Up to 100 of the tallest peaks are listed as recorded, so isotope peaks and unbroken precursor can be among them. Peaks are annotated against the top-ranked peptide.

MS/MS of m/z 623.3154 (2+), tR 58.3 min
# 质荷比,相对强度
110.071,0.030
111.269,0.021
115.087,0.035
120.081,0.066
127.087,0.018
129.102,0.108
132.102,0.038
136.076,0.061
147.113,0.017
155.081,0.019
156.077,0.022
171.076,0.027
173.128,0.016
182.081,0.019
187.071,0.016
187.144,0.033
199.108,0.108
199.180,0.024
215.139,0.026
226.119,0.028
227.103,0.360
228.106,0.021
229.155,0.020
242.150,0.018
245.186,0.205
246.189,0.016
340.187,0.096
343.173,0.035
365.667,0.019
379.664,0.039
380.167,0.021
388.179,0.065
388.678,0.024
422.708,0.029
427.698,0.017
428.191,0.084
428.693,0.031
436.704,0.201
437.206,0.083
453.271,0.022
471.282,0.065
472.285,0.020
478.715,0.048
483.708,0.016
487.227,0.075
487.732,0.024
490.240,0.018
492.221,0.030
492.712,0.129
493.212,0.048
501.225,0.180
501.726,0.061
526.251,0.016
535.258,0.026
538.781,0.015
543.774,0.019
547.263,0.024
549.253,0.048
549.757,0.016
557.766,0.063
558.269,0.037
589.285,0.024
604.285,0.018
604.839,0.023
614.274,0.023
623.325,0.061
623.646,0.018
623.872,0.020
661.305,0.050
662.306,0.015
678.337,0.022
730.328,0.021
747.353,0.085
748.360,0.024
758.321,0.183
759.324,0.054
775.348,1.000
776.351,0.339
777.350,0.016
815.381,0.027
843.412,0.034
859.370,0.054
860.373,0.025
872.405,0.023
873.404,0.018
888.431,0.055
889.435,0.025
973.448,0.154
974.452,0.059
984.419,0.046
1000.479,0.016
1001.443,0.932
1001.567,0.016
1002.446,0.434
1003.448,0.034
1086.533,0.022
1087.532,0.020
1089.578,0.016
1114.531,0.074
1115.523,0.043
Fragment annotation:
y1	132.10
y2	245.19
y4	471.28
b2	187.07
b3	343.17
b4	490.24
b5	547.26
b6	604.29
b7	661.31
b8	775.35
b8²⁺	388.18
b9	872.41
b9²⁺	436.70
b10	1001.44
b10²⁺	501.23
b11	1114.53
b11²⁺	557.77
y4-H2O	453.27
b8-NH3	758.32
b8-NH3²⁺	379.66
b9-H2O²⁺	427.70
b9-NH3²⁺	428.19
b10-NH3	984.42
b10-H2O²⁺	492.22
b10-NH3²⁺	492.71
b11-NH3²⁺	549.25
a8	747.35
a10	973.45
a11	1086.53
internal-PE-CO	199.11
internal-PE	227.10
internal-PEL	340.19
immonium F	120.08
internal-PE M+1	228.11
y2 M+1	246.19
b8-NH3²⁺ M+1	380.17
b8²⁺ M+1	388.68
b9-NH3²⁺ M+1	428.69
b9²⁺ M+1	437.21
y4 M+1	472.29
b10-NH3²⁺ M+1	493.21
b10²⁺ M+1	501.73
b11-NH3²⁺ M+1	549.76
b11²⁺ M+1	558.27
b7 M+1	662.31
a8 M+1	748.36
b8-NH3 M+1	759.32
b8 M+1	776.35
b8 M+2	777.35
b9 M+1	873.40
a10 M+1	974.45
b10 M+1	1002.45
b10 M+2	1003.45
a11 M+1	1087.53
Possible peptides:
* GERFGGGNPELL - very strong, 99%
Mods: none
Elemental formula: C54H84N16O18
Error: +1.0 ppm
Backbone bonds with an ion: 10 of 11
Species: Homo sapiens
Residues the ladder does not order: G1-E2

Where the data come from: The specimen is from Homo sapiens. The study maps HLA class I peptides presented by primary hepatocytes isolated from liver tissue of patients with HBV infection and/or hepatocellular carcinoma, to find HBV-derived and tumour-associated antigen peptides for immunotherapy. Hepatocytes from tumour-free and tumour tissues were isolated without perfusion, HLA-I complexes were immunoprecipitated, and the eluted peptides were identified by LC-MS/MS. Recorded for this sample: extract: HLA-I bound peptides (immunoprecipitation). The spectra come from peptides that were not subjected to protease digestion. The instrument in this experiment was Orbitrap Fusion Lumos; ions were fragmented by HCD.